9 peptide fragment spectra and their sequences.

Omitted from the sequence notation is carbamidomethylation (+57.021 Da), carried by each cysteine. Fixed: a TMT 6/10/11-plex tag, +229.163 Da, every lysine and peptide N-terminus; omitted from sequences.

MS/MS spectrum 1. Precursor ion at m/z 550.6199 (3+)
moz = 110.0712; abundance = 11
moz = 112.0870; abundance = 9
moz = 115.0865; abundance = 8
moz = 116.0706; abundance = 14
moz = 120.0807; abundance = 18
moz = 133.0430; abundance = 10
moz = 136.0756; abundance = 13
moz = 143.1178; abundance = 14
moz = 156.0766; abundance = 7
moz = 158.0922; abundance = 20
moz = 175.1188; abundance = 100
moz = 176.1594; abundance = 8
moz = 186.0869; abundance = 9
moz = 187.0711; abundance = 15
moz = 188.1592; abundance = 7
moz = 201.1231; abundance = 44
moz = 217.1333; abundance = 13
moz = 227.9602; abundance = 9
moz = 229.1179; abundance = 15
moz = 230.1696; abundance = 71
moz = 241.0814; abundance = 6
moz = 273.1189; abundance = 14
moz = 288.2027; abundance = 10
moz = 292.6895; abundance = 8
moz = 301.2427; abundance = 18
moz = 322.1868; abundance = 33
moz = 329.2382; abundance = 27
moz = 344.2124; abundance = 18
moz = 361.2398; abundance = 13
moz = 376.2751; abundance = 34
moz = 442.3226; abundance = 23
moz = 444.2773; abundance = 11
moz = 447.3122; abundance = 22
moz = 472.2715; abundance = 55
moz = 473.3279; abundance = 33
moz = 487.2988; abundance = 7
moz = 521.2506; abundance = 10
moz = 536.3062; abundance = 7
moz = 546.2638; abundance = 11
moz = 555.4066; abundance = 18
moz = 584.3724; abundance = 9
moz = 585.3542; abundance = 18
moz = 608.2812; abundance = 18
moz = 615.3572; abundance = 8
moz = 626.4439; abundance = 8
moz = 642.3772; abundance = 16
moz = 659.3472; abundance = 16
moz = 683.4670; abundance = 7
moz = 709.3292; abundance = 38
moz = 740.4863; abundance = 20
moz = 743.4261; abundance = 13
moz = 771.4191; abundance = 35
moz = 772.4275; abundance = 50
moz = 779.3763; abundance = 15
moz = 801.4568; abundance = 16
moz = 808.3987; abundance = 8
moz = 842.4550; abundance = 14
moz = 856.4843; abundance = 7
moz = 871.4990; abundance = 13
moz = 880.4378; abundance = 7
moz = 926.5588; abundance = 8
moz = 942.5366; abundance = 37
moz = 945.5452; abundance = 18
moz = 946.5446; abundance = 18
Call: NQLGEAVTSCSVR
Estimated probability: 0.99
Molecular formula: C64[13C]4H117N20[15N]O24S; Bond coverage: 10 of 12; Precursor neutral mass: 1648.838 Da; Stretches of unproven order: C10-V12
Peak assignments: R-NH3 immonium 112.09, C(cam) immonium 133.04, y1-NH3 158.09, y1 175.12, cleaved tag 230.17, b1 344.21, a2 444.28, b2 472.27, y4 521.25, b3 585.35, y5 608.28, b4 642.38, y6 709.33, a5 743.43, b5 771.42, y7 808.40, b6 842.46

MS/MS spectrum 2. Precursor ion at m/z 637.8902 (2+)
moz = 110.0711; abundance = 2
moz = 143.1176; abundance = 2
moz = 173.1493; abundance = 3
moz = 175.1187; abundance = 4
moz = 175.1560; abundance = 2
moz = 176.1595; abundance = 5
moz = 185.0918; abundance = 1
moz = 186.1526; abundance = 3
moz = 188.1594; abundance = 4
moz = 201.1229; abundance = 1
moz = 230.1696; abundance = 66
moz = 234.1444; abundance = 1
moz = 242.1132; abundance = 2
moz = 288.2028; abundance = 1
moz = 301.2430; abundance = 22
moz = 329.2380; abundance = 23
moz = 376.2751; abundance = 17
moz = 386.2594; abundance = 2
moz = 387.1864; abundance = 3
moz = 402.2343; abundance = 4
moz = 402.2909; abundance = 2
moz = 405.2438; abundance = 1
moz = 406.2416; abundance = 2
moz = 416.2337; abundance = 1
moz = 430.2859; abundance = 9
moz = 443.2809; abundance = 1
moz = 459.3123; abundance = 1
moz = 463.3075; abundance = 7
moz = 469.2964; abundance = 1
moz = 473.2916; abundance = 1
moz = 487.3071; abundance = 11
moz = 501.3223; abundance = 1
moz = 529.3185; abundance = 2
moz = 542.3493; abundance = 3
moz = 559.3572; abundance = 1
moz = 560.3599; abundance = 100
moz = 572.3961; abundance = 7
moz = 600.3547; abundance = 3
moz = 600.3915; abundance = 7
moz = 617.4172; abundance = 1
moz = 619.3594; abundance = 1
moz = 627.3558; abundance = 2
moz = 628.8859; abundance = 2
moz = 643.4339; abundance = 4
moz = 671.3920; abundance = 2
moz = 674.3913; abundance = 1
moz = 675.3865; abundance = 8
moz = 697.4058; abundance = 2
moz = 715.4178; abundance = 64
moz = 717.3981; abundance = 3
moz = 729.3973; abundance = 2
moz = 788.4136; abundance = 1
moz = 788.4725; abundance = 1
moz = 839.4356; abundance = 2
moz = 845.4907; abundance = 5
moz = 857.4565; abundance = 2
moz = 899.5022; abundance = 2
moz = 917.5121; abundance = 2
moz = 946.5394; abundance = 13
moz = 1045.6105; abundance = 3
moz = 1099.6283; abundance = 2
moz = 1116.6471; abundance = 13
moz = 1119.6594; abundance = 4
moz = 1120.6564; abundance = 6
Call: VTGLDPSK
Estimated probability: 0.99
Molecular formula: C51[13C]8H101N11[15N]2O17; Bond coverage: 7 of 7; Precursor neutral mass: 1273.766 Da; Stretches of unproven order: none
Peak assignments: PS internal 185.09, cleaved tag 230.17, a1 301.24, b1 329.24, y1 376.28, TGLD internal 387.19, a2 402.29, b2 430.29, a3 459.31, y2 463.31, b3-H2O 469.30, b3 487.31, y3-H2O 542.35, y3 560.36, a4 572.40, b4 600.39, precursor-H2O++ 628.89, y4 675.39, b5-H2O 697.41, b5 715.42, y5 788.47, y6 845.49, b7 899.50, y7 946.54

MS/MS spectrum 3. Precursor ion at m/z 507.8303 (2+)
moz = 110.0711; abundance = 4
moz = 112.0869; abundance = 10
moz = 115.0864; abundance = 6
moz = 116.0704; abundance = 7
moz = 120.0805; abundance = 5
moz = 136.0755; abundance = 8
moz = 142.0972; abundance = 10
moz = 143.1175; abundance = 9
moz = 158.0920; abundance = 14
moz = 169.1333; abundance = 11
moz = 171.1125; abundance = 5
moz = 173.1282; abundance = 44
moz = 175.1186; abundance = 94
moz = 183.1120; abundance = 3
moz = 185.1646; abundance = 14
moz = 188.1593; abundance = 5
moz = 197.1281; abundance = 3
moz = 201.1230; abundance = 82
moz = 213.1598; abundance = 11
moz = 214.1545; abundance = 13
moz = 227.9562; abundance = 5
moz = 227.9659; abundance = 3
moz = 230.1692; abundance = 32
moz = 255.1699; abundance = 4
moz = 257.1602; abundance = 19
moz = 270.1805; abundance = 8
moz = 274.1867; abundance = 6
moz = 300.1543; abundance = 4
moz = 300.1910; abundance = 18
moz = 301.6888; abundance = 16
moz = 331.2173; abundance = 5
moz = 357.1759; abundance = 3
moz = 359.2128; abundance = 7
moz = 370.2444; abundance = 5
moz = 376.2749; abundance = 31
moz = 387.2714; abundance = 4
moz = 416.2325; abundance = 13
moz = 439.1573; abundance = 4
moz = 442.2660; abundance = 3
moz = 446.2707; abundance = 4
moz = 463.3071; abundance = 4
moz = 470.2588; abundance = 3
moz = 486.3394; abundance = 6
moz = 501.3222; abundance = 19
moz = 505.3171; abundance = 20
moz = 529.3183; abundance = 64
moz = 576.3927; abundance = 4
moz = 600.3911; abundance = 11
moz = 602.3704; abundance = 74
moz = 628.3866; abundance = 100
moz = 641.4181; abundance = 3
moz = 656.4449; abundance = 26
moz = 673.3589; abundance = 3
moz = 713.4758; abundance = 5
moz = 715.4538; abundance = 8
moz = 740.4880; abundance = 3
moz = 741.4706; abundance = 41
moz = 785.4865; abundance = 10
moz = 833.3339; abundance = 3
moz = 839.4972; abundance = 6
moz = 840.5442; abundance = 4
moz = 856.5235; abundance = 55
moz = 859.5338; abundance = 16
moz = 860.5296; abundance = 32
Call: EGIVIVR
Estimated probability: 0.98
Molecular formula: C43[13C]4H84N11[15N]O12; Bond coverage: 6 of 6; Precursor neutral mass: 1013.646 Da; Stretches of unproven order: none
Peak assignments: R-NH3 immonium 112.09, y1-NH3 158.09, y1 175.12, cleaved tag 230.17, y2-NH3 257.16, GIV internal 270.18, y2 274.19, a1 331.22, b1 359.21, y3-NH3 370.24, y3 387.27, b2 416.23, y4 486.34, a3 501.32, b3 529.32, a4 600.39, b4 628.39, y6 656.44, a5 713.48, b5 741.47, b6 840.54

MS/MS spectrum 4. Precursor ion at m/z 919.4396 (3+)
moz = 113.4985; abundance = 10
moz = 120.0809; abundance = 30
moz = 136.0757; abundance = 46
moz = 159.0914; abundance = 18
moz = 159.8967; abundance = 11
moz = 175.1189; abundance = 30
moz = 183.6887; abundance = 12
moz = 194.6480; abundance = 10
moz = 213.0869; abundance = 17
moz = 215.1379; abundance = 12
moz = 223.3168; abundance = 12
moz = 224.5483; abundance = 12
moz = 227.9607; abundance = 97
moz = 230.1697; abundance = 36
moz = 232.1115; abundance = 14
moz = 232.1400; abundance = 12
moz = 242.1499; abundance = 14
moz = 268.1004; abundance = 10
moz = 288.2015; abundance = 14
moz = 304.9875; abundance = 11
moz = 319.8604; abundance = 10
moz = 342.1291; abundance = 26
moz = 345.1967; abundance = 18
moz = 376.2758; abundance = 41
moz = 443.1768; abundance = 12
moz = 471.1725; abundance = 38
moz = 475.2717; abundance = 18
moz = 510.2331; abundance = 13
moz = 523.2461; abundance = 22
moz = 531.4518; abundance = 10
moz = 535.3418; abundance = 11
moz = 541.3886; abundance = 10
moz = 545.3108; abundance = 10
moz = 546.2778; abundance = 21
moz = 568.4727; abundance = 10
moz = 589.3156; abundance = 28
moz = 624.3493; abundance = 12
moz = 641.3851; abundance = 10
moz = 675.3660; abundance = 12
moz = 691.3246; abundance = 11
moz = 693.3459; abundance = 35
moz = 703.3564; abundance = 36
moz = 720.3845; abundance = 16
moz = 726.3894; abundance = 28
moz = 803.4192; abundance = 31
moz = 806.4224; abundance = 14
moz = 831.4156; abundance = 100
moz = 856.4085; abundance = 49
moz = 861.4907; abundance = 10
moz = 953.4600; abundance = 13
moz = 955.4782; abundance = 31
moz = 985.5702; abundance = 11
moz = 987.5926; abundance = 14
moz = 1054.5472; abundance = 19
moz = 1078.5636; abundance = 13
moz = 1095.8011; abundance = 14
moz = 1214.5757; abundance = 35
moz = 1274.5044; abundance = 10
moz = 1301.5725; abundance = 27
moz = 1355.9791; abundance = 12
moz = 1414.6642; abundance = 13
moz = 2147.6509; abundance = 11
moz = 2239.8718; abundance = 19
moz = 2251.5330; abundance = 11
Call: SSANNQPEDEIQCVVYFWQGR
Estimated probability: 0.99
Molecular formula: C117[13C]4H179N32[15N]O39S; Bond coverage: 14 of 20; Precursor neutral mass: 2755.297 Da; Stretches of unproven order: S1-A3, P7-E10, W18-Q19
Peak assignments: F immonium 120.08, Y immonium 136.08, W immonium 159.09, y1 175.12, cleaved tag 230.17, y2 232.14, IQ internal 242.15, PED internal 342.13, PEDE internal 471.17, b3 475.27, y4 546.28, b4 589.32, a5 675.37, y5 693.35, b5 703.36, a6 803.42, b6 831.42, y6 856.41, y7 955.48, y8 1054.55, y9 1214.58, b10 1301.57, b11 1414.66

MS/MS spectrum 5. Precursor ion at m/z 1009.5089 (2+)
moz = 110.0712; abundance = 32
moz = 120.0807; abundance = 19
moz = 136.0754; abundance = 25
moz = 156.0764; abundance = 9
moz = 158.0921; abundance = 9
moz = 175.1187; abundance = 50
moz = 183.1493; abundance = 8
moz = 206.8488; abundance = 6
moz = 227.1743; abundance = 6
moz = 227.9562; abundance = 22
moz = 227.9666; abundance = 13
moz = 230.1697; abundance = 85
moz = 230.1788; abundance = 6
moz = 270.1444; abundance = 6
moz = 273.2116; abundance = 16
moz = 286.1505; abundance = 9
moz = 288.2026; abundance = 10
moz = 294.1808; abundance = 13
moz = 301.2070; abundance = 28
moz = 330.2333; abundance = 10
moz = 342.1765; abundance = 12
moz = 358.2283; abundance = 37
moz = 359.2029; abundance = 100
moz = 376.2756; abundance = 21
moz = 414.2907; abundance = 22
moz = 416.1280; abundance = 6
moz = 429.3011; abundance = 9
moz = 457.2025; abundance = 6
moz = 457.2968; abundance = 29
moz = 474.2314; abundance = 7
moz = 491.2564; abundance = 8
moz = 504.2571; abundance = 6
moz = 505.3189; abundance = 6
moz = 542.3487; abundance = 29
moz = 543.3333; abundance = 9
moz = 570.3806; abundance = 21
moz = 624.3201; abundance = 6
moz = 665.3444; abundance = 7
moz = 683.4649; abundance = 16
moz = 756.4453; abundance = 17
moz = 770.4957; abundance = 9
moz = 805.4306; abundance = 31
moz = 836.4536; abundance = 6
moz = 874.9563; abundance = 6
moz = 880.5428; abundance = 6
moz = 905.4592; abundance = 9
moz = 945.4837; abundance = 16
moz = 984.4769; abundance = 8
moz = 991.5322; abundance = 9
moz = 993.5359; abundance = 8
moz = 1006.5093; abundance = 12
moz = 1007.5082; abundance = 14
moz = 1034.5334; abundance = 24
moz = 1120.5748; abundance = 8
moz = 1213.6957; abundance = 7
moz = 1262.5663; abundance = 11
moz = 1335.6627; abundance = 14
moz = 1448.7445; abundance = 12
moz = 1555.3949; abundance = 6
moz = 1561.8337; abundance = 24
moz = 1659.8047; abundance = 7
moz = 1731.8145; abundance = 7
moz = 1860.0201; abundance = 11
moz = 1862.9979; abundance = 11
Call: AIQVDYDLYFSDPSR
Estimated probability: 0.99
Molecular formula: C89[13C]4H137N20[15N]O29; Bond coverage: 8 of 14; Precursor neutral mass: 2017.003 Da; Stretches of unproven order: V4-D5, Y6-D7, L8-S11, P13-S14
Peak assignments: F immonium 120.08, Y immonium 136.08, y1-NH3 158.09, y1 175.12, cleaved tag 230.17, a1 273.21, b1 301.21, y3-NH3 342.18, y3 359.20, b2 414.29, y4-NH3 457.20, y4 474.23, b3 542.35, b5 756.45, y8 984.48, b7 1034.53, y10 1262.57, b12 1659.80

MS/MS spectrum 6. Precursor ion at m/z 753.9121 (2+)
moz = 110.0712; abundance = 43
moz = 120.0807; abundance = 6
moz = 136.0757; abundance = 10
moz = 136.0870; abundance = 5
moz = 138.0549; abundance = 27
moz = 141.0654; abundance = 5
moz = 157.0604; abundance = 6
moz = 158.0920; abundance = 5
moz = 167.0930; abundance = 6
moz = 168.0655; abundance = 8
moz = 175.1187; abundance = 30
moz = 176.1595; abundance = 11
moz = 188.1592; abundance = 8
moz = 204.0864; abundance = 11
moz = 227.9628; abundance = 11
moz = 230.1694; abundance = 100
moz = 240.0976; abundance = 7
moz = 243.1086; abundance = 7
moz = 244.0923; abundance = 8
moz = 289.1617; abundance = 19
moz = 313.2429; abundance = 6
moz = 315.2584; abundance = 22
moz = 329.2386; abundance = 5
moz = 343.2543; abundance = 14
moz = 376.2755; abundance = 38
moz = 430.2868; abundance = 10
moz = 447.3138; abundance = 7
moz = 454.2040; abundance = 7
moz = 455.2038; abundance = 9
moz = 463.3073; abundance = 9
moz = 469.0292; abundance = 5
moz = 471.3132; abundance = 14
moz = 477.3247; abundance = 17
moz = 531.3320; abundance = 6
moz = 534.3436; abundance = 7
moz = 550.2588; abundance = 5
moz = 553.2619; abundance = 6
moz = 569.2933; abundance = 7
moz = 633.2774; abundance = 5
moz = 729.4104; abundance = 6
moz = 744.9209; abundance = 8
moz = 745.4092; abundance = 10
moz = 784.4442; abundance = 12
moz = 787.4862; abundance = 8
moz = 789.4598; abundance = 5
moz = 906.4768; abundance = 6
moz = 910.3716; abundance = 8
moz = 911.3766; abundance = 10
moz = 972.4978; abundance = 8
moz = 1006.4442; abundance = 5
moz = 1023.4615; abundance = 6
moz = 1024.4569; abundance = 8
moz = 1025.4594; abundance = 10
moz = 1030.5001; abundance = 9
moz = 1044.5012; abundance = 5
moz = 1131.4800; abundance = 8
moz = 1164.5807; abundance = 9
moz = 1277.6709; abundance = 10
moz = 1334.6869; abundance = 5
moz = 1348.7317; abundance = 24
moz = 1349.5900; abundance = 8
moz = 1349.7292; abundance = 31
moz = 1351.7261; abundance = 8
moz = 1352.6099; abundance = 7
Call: ISNGQGEDTK
Estimated probability: 0.99
Molecular formula: C57[13C]8H109N15[15N]2O23; Bond coverage: 6 of 9; Precursor neutral mass: 1505.810 Da; Stretches of unproven order: N3-G4, G6-D8
Peak assignments: cleaved tag 230.17, a1 315.26, b1 343.25, y1 376.28, b2 430.29, y2 477.32, b5 729.41, y6 906.48, b8 1030.50, y9 1164.58

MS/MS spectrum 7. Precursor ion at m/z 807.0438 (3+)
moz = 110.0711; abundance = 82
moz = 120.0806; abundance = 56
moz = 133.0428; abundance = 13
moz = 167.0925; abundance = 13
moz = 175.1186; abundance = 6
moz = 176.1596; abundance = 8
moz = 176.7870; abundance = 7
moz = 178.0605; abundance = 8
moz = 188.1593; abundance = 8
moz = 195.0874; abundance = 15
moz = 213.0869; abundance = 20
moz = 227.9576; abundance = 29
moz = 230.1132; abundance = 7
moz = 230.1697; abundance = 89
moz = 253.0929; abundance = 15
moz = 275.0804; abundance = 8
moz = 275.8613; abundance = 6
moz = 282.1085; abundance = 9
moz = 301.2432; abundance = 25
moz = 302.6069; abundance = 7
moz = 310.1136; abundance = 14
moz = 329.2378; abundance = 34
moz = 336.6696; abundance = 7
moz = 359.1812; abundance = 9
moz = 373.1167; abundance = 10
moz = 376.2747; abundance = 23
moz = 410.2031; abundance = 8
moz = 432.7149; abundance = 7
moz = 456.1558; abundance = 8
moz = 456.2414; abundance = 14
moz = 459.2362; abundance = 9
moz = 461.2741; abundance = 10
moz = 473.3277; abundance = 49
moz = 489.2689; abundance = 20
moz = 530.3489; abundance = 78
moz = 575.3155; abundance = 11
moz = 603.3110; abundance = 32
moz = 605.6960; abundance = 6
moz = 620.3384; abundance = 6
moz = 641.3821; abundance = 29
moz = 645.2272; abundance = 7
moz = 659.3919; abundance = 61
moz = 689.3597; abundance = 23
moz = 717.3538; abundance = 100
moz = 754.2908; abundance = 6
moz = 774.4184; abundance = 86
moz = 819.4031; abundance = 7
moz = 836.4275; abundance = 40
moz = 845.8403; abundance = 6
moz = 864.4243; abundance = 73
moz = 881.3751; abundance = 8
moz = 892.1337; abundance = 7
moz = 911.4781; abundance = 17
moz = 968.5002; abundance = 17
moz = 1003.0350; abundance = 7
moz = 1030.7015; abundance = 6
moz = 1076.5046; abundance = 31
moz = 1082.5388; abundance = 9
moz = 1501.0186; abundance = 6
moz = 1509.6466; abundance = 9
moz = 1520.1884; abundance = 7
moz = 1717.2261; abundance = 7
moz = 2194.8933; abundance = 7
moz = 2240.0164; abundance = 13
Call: VCNNFPDCTNGHDEGPK
Estimated probability: 0.99
Molecular formula: C95[13C]8H157N27[15N]2O34S2; Bond coverage: 14 of 16; Precursor neutral mass: 2418.110 Da; Stretches of unproven order: P6-D7, C8-T9
Peak assignments: H immonium 110.07, F immonium 120.08, C(cam) immonium 133.04, GH-CO internal 167.09, GH internal 195.09, PD internal 213.09, cleaved tag 230.17, HD internal 253.09, CN internal 275.08, a1 301.24, GHD internal 310.11, b1 329.24, PDC internal 373.12, y1 376.27, y6++ 456.24, a2 461.27, y2 473.33, b2 489.27, y3 530.35, a3 575.32, b3 603.31, y4-H2O 641.38, PDCTNG internal 645.23, y4 659.39, a4 689.36, b4 717.35, y5 774.42, a5 836.43, b5 864.42, y6 911.48, y7 968.50, b7 1076.50, y8 1082.54

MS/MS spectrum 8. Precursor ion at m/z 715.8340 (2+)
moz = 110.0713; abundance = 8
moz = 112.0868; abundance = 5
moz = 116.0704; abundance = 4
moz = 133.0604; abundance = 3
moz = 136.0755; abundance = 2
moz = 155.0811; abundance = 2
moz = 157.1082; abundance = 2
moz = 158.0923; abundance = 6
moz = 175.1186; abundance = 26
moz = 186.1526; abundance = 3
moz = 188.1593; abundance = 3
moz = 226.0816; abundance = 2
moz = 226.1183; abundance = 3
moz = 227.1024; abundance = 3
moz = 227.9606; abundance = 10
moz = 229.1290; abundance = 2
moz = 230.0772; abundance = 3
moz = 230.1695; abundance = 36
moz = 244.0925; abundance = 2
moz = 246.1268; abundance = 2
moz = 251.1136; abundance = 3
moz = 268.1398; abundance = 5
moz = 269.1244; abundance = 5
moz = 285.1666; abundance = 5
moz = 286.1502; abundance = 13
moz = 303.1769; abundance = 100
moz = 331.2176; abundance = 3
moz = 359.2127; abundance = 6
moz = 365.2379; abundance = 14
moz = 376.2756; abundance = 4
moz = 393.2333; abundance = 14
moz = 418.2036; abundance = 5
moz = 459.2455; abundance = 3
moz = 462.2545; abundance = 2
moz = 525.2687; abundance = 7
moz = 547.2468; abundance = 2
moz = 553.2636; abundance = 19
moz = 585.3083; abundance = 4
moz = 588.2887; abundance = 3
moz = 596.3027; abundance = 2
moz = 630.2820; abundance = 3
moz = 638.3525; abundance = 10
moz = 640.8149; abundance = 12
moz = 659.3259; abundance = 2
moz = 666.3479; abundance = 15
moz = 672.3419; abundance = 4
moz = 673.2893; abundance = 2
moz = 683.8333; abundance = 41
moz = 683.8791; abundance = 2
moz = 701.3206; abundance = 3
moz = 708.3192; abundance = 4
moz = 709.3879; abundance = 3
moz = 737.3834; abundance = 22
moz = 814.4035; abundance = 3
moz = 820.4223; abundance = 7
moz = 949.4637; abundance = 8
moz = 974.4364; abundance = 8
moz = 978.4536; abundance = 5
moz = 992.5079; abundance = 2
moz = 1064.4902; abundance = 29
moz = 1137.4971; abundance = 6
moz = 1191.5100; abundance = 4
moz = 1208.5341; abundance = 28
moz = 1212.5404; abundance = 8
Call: YCLAM[+15.9949]EDQR
Estimated probability: 0.99
Molecular formula: C56[13C]4H96N15[15N]O20S2; Bond coverage: 8 of 8; Precursor neutral mass: 1429.653 Da; Stretches of unproven order: none
Peak assignments: R-NH3 immonium 112.09, Y immonium 136.08, y1-H2O 157.11, y1-NH3 158.09, y1 175.12, cleaved tag 230.17, DQ internal 244.09, y2-H2O 285.17, y2-NH3 286.15, y2 303.18, a1 365.24, b1 393.23, y3 418.20, a2 525.27, y4 547.25, b2 553.26, y5-CH4SO 630.28, a3 638.35, b3 666.35, precursor-CH4SO++ 683.83, y6-CH4SO 701.32, a4 709.39, b4 737.38, y7-CH4SO 814.40, b5-CH4SO 820.42, b6-CH4SO 949.46, y8-CH4SO 974.44, b7-CH4SO 1064.49

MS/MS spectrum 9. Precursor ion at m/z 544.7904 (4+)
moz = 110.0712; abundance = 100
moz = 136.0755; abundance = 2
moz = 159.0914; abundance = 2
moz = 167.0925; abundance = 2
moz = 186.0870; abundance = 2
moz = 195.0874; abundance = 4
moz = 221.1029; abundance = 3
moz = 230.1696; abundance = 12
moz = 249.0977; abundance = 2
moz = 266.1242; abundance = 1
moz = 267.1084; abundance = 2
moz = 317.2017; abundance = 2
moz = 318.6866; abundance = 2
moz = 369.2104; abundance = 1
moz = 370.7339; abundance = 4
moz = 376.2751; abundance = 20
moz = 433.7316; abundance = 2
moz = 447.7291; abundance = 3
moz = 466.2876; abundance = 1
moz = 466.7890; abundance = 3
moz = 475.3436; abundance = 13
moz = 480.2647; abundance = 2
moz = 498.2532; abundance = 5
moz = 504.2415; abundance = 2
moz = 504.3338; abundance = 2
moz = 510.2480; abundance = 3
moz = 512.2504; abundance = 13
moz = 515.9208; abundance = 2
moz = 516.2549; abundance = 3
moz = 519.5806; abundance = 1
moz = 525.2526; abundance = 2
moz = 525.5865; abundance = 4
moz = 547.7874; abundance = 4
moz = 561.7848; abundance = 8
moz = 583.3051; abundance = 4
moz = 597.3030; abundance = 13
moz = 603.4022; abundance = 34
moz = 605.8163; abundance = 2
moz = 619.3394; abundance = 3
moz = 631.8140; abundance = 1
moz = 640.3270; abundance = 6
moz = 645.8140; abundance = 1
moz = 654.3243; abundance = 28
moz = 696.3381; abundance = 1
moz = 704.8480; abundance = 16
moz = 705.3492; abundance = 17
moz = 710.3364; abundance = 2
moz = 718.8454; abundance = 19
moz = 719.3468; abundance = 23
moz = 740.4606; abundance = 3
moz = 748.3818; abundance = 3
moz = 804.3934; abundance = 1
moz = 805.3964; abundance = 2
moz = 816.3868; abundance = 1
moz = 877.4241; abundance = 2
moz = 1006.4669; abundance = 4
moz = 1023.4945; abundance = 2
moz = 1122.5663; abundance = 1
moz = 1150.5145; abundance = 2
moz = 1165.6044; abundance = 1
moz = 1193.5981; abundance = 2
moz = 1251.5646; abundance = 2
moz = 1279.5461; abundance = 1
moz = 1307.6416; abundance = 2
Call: SYREEEVANEHGAVK
Estimated probability: 0.99
Molecular formula: C88[13C]8H152N24[15N]2O31; Bond coverage: 12 of 14; Precursor neutral mass: 2175.132 Da; Stretches of unproven order: G12-A13
Peak assignments: H immonium 110.07, Y immonium 136.08, HG-CO internal 167.09, AN internal 186.09, HG internal 195.09, cleaved tag 230.17, EH-H2O internal 249.10, HGA internal 266.12, EH internal 267.11, b1 317.20, b3++ 318.69, y5++ 370.73, y1 376.28, b5++ 447.73, y2 475.34, b2 480.26, b6++ 512.25, b11+++ 525.25, b7++ 561.78, b8++ 597.30, y4 603.40, b3-NH3 619.34, b9-NH3++ 645.81, b9++ 654.32, b10-NH3++ 710.34, b10++ 718.85, b10++ isotope 719.35, y5 740.46, b4-NH3 748.38, b5-NH3 877.42, b6-NH3 1006.47, b6 1023.49, b7 1122.57, a8 1165.60, b8 1193.60, b9 1307.64

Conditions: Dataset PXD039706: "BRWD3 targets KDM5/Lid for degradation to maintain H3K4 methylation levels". The biological source of the sample is Drosophila melanogaster. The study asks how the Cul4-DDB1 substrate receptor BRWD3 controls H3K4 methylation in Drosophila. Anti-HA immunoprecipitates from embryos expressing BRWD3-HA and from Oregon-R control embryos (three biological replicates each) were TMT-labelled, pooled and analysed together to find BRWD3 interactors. Experimental condition: material: embryos; time: 18-24 h after egg laying; extract: anti-HA immunoprecipitation; mixed conditions: BRWD3-HA IP and Oregon-R control IP, 3 replicates each. The sample was digested using trypsin. The peptide ions were fragmented by HCD; the mass spectrometer was Orbitrap Fusion.